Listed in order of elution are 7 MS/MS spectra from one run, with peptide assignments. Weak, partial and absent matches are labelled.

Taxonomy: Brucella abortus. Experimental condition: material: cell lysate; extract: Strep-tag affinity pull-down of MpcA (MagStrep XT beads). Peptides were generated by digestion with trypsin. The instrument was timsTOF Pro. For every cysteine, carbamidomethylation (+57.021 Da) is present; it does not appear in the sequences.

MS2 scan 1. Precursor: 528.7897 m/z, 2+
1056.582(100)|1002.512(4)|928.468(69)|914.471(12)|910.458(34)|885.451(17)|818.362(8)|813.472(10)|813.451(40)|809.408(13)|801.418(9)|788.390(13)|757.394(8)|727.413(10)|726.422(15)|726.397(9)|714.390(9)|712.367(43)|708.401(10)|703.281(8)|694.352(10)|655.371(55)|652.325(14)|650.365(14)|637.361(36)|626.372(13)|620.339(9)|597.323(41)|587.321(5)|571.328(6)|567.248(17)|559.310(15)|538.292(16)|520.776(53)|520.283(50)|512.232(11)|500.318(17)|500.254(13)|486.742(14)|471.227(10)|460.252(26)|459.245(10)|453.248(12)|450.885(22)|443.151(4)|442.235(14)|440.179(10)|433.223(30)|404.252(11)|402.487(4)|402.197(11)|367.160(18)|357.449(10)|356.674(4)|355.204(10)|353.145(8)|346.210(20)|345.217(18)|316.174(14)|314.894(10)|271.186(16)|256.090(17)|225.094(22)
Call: KN(+0.98)SAPVNPTK
Conf.: confident, 99%
Mods: deamidation on N2
Monoisotopic mass: 1055.5611 Da
Explained intensity: 36%
Matched peaks: 345.217 -> y_3 | 655.371 -> y_6 | 726.422 -> y_7 | 813.451 -> y_8 | 928.468 -> y_9 | 402.197 -> b_4 | 712.367 -> b_7 | 809.408 -> b_8 | 910.458 -> b_9 | 442.235 -> y_4-17 | 637.361 -> y_6-18 | 708.401 -> y_7-18 | 355.204 -> y_7-17(2+) | 694.352 -> b_7-18 | 520.283 -> p-17(2+)

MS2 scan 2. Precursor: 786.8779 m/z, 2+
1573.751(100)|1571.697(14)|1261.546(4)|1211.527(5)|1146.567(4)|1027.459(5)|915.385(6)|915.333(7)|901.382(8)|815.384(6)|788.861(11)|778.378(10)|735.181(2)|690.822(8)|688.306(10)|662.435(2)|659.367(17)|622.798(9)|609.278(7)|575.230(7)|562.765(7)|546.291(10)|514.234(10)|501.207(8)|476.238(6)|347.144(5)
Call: SMHATRN(+0.98)DLPSNTK
Conf.: leaning, 75%
Matched peaks: 546.291 -> y_5 | 659.367 -> y_6 | 1146.567 -> y_10 | 1027.459 -> b_9 | 514.234 -> b_9(2+) | 562.765 -> b_10(2+) | 1211.527 -> b_11

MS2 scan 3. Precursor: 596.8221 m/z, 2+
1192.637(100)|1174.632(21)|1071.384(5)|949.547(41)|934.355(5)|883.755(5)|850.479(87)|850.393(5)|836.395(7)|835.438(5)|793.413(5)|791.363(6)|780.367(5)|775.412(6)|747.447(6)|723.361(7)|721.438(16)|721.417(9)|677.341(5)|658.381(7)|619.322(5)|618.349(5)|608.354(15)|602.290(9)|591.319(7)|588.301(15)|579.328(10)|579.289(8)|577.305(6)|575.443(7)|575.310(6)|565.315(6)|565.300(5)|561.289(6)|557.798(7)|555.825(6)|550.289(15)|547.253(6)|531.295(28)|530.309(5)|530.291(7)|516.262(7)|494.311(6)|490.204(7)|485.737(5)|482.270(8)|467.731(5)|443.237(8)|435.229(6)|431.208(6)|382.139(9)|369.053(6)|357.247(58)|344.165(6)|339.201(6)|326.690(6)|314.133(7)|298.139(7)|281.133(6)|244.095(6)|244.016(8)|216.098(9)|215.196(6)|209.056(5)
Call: N(+0.98)QVELNHPIK
Conf.: leaning, 65%
Also possible: NQ(+0.98)VELNHPIK, doubtful, 35%
Positional isomers that this scan does not fully resolve.
Matched peaks for the leading candidate: 357.247 -> y_3 | 494.311 -> y_4 | 608.354 -> y_5 | 721.438 -> y_6 | 850.479 -> y_7 | 949.547 -> y_8 | 244.095 -> b_2 | 836.395 -> b_7 | 591.319 -> y_5-17 | 530.309 -> y_9-18(2+) | 216.098 -> a_2 | 588.301 -> p-17(2+) | 1192.637 -> p

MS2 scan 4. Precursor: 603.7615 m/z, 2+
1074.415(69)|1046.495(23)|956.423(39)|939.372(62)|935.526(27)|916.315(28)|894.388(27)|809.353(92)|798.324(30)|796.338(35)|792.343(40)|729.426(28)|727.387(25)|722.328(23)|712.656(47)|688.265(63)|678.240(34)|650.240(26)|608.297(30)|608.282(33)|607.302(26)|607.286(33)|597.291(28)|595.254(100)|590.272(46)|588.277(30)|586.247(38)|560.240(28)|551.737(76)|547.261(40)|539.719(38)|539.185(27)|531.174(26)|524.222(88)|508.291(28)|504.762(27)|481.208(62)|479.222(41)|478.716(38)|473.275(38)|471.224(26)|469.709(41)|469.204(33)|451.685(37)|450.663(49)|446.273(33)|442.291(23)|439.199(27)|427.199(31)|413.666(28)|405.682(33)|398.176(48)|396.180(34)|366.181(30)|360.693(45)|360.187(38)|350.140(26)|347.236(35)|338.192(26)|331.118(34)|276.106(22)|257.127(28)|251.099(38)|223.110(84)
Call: SYFSNHSN(+0.98)HI
Conf.: leaning, 80%
Matched peaks: 471.224 -> y_4 | 608.282 -> y_5 | 722.328 -> y_6 | 809.353 -> y_7 | 956.423 -> y_8 | 478.716 -> y_8(2+) | 560.240 -> y_9(2+) | 251.099 -> b_2 | 398.176 -> b_3 | 366.181 -> y_3-18 | 590.272 -> y_5-18 | 792.343 -> y_7-17 | 396.180 -> y_7-18(2+) | 469.709 -> y_8-18(2+) | 551.737 -> y_9-17(2+) | 223.110 -> a_2 | 595.254 -> p-17(2+) | 479.222 -> y_8(2+) M+1

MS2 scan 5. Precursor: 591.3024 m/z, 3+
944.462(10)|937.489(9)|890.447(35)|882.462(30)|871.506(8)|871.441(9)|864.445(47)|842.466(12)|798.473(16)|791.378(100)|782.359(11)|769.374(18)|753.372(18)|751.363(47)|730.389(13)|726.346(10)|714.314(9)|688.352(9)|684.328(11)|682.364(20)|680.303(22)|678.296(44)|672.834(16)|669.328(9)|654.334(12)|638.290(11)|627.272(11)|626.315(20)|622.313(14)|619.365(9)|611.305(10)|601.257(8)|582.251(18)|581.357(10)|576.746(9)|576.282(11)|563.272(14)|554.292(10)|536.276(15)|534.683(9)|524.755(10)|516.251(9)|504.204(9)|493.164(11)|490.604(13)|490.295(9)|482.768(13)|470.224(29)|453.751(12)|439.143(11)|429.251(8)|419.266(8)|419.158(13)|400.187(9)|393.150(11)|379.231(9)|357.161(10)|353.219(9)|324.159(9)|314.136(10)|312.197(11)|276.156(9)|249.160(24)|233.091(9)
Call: EVAKPN(+0.98)ELVLDDETAK
Conf.: fairly confident, 85%
Mods: deamidation on N6
Monoisotopic mass: 1770.8887 Da
Explained intensity: 41%
Matched peaks: 563.272 -> y_5 | 678.296 -> y_6 | 791.378 -> y_7 | 890.447 -> y_8 | 672.834 -> y_12(2+) | 769.374 -> b_7 | 882.462 -> b_8 | 622.313 -> b_6-18 | 751.363 -> b_7-18 | 864.445 -> b_8-18 | 654.334 -> b_12-17(2+) | 470.224 -> KPN(+0.98)E internal

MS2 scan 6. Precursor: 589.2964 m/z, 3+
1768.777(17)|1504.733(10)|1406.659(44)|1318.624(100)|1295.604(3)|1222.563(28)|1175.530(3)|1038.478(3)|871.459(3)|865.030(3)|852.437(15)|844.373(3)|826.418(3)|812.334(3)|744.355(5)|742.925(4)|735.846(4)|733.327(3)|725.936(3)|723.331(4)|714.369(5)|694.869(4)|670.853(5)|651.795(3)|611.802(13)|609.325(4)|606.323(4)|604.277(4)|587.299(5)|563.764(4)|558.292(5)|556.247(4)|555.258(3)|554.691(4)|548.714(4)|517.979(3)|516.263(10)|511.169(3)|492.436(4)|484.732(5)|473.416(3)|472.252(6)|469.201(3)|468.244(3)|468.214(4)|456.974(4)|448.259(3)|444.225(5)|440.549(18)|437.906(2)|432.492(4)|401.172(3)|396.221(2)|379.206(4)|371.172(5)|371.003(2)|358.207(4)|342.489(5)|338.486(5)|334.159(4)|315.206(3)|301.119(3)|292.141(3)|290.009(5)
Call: LFVSPPSAN(+0.98)QHAHFGR
Conf.: tentative, 45%
Also possible: LFVSPPSANQ(+0.98)HAHFGR, doubtful, 15%
Positional isomers that this scan does not fully resolve.
Matched peaks for the leading candidate: 379.206 -> y_3 | 516.263 -> y_4 | 587.299 -> y_5 | 1038.478 -> y_9 | 1222.563 -> y_11 | 1406.659 -> y_13 | 651.795 -> y_12-17(2+) | 744.355 -> y_14-18(2+)

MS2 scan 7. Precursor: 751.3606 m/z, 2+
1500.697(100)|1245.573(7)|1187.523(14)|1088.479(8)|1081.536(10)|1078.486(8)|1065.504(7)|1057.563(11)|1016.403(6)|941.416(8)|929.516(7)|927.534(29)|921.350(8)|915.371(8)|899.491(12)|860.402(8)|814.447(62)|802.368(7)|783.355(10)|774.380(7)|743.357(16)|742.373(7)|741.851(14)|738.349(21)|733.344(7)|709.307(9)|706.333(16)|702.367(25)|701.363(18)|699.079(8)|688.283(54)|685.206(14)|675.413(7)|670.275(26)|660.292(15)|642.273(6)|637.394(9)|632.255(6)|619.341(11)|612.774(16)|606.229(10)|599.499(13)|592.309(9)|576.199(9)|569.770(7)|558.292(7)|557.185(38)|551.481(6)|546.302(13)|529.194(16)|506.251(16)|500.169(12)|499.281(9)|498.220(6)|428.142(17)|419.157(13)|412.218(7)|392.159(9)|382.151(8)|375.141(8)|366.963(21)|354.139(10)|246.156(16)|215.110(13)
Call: N(+0.98)GDGTEILGTEPAAR
Conf.: fairly confident, 90%
Mods: deamidation on N1
Monoisotopic mass: 1500.7056 Da
Explained intensity: 31%
Matched peaks: 246.156 -> y_2 | 701.363 -> y_7 | 814.447 -> y_8 | 927.534 -> y_9 | 688.283 -> b_7 | 1088.479 -> b_11 | 428.142 -> b_5-18 | 557.185 -> b_6-18 | 670.275 -> b_7-18 | 783.355 -> b_8-18 | 660.292 -> a_7